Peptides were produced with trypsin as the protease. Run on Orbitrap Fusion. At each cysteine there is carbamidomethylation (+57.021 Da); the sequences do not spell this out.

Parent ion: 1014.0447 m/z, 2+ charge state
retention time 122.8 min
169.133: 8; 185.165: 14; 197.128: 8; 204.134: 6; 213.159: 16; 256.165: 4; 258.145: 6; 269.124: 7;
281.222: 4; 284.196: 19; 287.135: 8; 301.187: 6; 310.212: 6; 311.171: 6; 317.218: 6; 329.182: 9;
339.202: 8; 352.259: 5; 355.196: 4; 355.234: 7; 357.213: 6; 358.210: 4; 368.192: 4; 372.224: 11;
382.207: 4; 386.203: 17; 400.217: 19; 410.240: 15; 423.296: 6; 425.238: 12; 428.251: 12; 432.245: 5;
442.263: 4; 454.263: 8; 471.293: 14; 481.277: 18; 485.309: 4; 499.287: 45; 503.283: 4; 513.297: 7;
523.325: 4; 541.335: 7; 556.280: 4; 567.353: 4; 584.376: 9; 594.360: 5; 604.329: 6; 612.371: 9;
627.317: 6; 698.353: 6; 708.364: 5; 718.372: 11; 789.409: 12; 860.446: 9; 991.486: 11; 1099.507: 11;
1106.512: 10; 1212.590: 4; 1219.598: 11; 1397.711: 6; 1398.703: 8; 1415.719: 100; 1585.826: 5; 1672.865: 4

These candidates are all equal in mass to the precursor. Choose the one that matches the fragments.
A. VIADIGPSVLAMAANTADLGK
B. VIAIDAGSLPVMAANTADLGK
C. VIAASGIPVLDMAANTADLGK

C: VIAASGIPVLDMAANTADLGK. The counts of b and y ions that match are 11 for A, 11 for B and 21 for C.

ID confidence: 99%
Peak annotations: {"1415.719": "y14", "499.287": "b6", "284.196": "b3", "481.277": "b6-H2O", "213.159": "b2", "471.293": "a6", "185.165": "a2", "425.238": "internal PVLD", "789.409": "y8", "718.372": "y7", "1219.598": "y12", "991.486": "y10", "1106.512": "y11", "329.182": "internal ASGI", "612.371": "b7", "584.376": "a7", "860.446": "y9", "197.128": "internal PV", "1398.703": "y14-NH3", "287.135": "internal ANT", "169.133": "internal PV-CO", "269.124": "internal ANT-H2O", "355.234": "b4", "317.218": "y3", "310.212": "internal IPV", "604.329": "y6", "258.145": "internal SGI", "423.296": "internal IPVL", "1397.711": "y14-H2O", "204.134": "y2", "627.317": "internal PVLDMA", "432.245": "y4", "594.360": "b7-H2O", "1585.826": "y16", "708.364": "y14²⁺", "1672.865": "y17", "442.263": "b5", "556.280": "internal PVLDM", "503.283": "y5", "256.165": "internal IAA", "355.196": "internal SGIP"}